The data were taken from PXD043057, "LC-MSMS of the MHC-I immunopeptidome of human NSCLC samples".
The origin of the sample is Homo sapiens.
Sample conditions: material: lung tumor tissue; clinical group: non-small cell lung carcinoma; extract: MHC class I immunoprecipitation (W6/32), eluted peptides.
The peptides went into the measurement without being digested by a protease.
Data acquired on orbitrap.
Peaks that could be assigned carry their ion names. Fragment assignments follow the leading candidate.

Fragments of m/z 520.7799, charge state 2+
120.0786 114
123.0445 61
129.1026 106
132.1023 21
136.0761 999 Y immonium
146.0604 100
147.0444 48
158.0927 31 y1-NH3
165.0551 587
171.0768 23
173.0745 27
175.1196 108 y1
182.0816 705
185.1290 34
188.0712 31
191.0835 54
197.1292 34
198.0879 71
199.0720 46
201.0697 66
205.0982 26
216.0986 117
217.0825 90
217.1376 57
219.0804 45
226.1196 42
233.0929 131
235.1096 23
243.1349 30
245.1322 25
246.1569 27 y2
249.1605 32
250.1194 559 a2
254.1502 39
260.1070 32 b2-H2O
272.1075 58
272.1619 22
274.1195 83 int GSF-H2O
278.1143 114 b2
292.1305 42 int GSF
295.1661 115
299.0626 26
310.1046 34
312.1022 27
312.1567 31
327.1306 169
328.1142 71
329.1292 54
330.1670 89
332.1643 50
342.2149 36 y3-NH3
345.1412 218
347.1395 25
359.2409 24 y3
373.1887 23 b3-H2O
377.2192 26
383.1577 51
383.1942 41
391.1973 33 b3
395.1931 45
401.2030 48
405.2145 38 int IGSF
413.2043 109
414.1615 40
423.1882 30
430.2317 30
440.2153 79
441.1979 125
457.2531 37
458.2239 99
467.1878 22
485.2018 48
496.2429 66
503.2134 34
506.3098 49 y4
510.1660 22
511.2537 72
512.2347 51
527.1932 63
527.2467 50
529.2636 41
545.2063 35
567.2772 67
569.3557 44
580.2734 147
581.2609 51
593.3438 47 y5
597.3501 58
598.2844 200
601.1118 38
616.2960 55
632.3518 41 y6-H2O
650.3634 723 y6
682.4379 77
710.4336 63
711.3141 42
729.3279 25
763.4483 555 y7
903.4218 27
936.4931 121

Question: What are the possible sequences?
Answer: NYIGSFLAR (firm)

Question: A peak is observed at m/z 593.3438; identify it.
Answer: Peak at m/z 593.3438, assigned y5: the last 5 residues (SFLAR), charge 1+.

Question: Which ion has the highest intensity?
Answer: Ion: Y immonium. m/z: 136.0761. Corresponds to the immonium ion of tyrosine.